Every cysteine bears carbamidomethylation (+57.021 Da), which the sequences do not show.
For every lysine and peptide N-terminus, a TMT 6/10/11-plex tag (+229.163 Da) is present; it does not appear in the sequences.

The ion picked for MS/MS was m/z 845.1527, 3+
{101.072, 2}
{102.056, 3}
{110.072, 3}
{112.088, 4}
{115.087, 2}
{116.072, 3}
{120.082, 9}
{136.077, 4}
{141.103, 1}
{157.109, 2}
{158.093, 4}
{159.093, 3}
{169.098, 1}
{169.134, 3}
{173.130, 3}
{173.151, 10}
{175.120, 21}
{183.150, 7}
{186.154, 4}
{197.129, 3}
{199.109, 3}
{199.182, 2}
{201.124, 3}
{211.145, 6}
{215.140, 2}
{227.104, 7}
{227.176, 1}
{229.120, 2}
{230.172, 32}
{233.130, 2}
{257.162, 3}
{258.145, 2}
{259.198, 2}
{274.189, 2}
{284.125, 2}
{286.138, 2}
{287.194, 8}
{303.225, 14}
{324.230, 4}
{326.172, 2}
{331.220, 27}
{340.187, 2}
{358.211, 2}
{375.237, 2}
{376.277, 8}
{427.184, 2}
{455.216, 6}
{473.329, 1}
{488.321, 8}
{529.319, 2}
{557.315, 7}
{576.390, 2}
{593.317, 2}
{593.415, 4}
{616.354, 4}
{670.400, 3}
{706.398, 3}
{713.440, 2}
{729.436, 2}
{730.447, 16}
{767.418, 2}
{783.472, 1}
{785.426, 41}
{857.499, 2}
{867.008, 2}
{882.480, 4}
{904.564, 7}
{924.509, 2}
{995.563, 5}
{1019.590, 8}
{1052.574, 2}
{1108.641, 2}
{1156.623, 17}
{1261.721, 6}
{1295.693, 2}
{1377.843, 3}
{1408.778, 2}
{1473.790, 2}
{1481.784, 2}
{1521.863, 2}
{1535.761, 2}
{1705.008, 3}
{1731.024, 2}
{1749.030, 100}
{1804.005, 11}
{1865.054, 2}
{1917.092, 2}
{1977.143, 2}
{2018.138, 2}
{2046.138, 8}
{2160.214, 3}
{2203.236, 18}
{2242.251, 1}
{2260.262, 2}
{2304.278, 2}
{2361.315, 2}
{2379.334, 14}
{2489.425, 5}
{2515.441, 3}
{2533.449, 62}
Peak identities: y1 at 175.120, y2 at 274.189, y3 at 375.237, y4 at 488.321, y6 at 730.447, y10 at 1156.623, y15 at 1749.030, y17 at 1977.143, y19 at 2203.236, b1 at 331.220, b3 at 557.315, b4 at 670.400, b5 at 785.426, b6 at 882.480, b7 at 995.563, b8 at 1108.641, b10 at 1377.843, b14 at 1804.005, b15 at 1917.092, b16 at 2046.138, b18 at 2260.262, y1-H2O at 157.109, y1-NH3 at 158.093, y2-NH3 at 257.162, y3-NH3 at 358.211, y11-NH3 at 1295.693, y12-NH3 at 1408.778, y13-NH3 at 1521.863, y15-H2O at 1731.024, b5-H2O at 767.418, b11-NH3 2+ at 729.436, b18-H2O at 2242.251, a1 at 303.225, a3 at 529.319, a16 at 2018.138, parent at 2533.449, int. PV-CO at 169.134, int. TV-CO at 173.130, int. PI-CO at 183.150, int. PV at 197.129, int. PQ(+0.98)-CO at 199.109, int. IL-CO at 199.182, int. TV at 201.124, int. PI at 211.145, int. LT at 215.140, int. PQ(+0.98) at 227.104, int. IL at 227.176, int. ID at 229.120, int. PIL at 324.230, int. IDP at 326.172, int. PQ(+0.98)I at 340.187, int. PVDD at 427.184, int. PQ(+0.98)ID at 455.216, int. PILLR at 593.415, immonium E at 102.056, immonium R-NH3 at 112.088, cleaved tag at 230.172
ID: TPQ(+0.98)IDPILLRPVDDLELTVR - 95%
Modified residues: deamidation on Q3 | Monoisotopic mass: 2532.4366 Da | Error: -0.1 ppm | Intensity explained: 77% | Cleavages seen: 14 of 19 | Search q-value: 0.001 | From protein: DNA-directed RNA polymerase subunit alpha (rpoA, Q0K645) | Stretches of unproven order: P2-Q3, L9-R10, P11-D14

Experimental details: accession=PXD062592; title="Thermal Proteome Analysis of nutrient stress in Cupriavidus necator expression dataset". The sample under study is from Cupriavidus necator H16. Sample details: strain: H16; material: cells. The digestion used trypsin. MS used: Q Exactive. Fragment peaks have been charge-reduced to 1+ wherever their charge could be determined.